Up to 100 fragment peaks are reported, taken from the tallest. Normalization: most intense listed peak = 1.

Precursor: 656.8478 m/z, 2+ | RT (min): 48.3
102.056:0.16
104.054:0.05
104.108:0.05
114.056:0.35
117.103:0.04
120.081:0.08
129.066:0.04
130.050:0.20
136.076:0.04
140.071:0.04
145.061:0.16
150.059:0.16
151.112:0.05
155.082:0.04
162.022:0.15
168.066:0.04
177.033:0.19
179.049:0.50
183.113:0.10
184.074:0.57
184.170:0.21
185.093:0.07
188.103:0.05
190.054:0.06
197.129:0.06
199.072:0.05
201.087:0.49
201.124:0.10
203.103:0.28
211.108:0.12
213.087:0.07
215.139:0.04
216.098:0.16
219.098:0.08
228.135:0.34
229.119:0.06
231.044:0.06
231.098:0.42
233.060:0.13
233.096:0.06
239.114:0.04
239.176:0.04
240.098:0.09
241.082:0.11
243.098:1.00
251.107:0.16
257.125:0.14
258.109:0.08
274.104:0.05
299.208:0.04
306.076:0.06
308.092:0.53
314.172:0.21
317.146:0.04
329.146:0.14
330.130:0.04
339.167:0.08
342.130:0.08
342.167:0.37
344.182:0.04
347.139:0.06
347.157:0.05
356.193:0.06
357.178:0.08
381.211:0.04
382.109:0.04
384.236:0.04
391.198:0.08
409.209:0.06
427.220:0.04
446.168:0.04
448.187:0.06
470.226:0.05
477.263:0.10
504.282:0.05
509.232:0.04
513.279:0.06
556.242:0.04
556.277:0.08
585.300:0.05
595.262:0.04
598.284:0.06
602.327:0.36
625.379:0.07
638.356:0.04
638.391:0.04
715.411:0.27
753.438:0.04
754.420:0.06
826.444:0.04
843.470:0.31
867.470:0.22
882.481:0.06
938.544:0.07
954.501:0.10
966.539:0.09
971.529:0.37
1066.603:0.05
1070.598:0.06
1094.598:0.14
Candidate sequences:
- [Acetyl]-AEVQQLRVQEA	near certain
Mods: acetylation on the N-terminus | Formula: C55H93N17O20 | Matched intensity: 43% | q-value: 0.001 | Protein match: Protein FAM136A (Fam136a, Q9CR98) | Taxon: Mus musculus | Observed mass: 1311.681 Da
Identified fragments: 243.10 = b_2 | 201.09 = y_2-H2O | 342.17 = b_3 | 971.53 = y_8 | 602.33 = y_5 | 114.06 = b_1 | 843.47 = y_7 | 715.41 = y_6 | 867.47 = b_7 | 314.17 = a_3 | 102.06 = imm. E | 1094.60 = b_9 | 329.15 = y_3-H2O | 477.26 = y_8-H2O 2+ | 954.50 = y_8-NH3 | 966.54 = b_8 | 357.18 = internal EVQ | 339.17 = internal EVQ-H2O | 219.10 = y_2 | 938.54 = a_8 | 1070.60 = y_9 | 598.28 = b_5 | 513.28 = internal RVQE | 356.19 = internal VQQ | 470.23 = b_4 | 585.30 = y_5-NH3 | 347.16 = y_3 | 1066.60 = a_9 | 826.44 = y_7-NH3 | 384.24 = internal RVQ | 330.13 = y_3-NH3

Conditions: Source species: Mus musculus. Recorded for this sample: material: liver; strain: C57BL/KS; genotype: Lepr db/+; health: lean control; time: age 15 weeks. Enzyme field: none; sample not digested. Fragmentation mode: HCD.